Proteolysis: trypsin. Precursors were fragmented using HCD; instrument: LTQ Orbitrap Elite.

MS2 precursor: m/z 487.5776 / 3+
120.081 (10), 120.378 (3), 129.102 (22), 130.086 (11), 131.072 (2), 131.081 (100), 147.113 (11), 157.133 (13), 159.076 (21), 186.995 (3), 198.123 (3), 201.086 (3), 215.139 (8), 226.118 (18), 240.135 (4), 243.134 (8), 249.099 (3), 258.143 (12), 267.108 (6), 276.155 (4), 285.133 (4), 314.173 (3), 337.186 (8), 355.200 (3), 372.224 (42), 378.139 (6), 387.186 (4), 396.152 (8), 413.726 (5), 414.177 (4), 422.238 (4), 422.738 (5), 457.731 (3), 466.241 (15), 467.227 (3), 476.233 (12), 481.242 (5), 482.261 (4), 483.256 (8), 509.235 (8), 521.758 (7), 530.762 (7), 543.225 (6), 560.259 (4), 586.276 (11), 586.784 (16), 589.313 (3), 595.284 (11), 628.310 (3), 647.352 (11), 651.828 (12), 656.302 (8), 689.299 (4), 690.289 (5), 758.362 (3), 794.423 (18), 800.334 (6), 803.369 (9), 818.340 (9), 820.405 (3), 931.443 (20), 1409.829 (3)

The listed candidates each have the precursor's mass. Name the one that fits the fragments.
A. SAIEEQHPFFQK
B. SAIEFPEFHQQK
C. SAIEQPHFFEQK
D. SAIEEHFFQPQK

D. b and y ions matched: 7 for A, 5 for B, 5 for C and 9 for D.

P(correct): 99%
Annotated peaks: y1 147.113, y3 372.224, y5 647.352, y6 794.423, y7 2+ 466.241, y8 2+ 530.762, y9 2+ 595.284, y10 2+ 651.828, b2 159.076, y1-H2O 129.102, y1-NH3 130.086, y2-NH3 258.143, y3-NH3 355.200, y4-NH3 483.256, y7-NH3 2+ 457.731, y8-H2O 2+ 521.758, y9-H2O 2+ 586.276, a2 131.081, int QP-CO 198.123, int IE-CO 215.139, int QP 226.118, int IE 243.134, int EH-H2O 249.099, int EH 267.108, int HF 285.133, int AIE 314.173, int EEH-H2O 378.139, int EEH 396.152, int EHF 414.177, int IEEH 509.235, int HFFQ 560.259, imm F 120.081, y9-H2O 2+ iso1 586.784